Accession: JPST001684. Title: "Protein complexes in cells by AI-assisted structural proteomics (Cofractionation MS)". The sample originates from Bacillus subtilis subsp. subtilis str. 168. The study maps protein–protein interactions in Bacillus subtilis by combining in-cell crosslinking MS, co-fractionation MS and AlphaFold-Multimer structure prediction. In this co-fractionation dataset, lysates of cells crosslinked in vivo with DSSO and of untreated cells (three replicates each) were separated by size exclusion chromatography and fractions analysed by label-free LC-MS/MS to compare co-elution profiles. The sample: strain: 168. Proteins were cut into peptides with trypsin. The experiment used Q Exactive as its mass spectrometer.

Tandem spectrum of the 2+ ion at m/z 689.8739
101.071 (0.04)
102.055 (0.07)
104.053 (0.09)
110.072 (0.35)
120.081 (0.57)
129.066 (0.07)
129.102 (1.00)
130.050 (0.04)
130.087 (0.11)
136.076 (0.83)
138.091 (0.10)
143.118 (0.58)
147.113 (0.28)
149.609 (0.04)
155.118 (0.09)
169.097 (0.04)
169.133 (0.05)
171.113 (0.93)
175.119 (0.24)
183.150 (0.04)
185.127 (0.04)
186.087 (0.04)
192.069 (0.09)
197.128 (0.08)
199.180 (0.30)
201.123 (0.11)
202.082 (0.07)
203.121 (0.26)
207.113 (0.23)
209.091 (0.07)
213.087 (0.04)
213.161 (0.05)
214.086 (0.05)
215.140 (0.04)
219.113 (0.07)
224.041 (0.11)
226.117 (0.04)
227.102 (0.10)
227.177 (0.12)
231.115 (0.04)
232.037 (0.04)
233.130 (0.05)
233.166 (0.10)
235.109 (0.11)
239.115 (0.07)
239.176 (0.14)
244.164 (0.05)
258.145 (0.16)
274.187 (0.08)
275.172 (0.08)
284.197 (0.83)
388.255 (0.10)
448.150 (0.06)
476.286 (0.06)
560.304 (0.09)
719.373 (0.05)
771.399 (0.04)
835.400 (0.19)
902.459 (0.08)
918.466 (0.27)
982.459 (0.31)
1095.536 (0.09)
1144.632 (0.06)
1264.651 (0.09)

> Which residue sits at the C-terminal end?
Lysine, written K.

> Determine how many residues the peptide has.
The peptide is 13 residues long.

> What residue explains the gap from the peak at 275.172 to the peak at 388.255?
Measured gap 113.083 versus residue mass 113.084: a match to leucine or isoleucine (L/I).

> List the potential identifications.
  AVLIFM(ox)GAGDIQK	99%

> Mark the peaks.
147.113 = y1, 275.172 = y2, 388.255 = y3, 560.304 = y5, 835.400 = y8, 982.459 = y9, 171.113 = b2, 284.197 = b3, 129.102 = y1-H2O, 130.087 = y1-NH3, 258.145 = y2-NH3, 771.399 = y8-CH4SO, 918.466 = y9-CH4SO, 1144.632 = y11-CH4SO, 143.118 = a2, 129.066 = int GA, 186.087 = int GAG, 199.180 = int LI-CO, 213.161 = int VL, 227.177 = int LI, 101.071 = imm. Q, 104.053 = imm. M, 120.081 = imm. F

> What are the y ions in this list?
y1, y2, y3, y5, y8 and y9.

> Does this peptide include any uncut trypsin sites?
Zero missed sites.

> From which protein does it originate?
UDP-N-acetylmuramate--L-alanine ligase (murC, P40778), residues 410 to 422.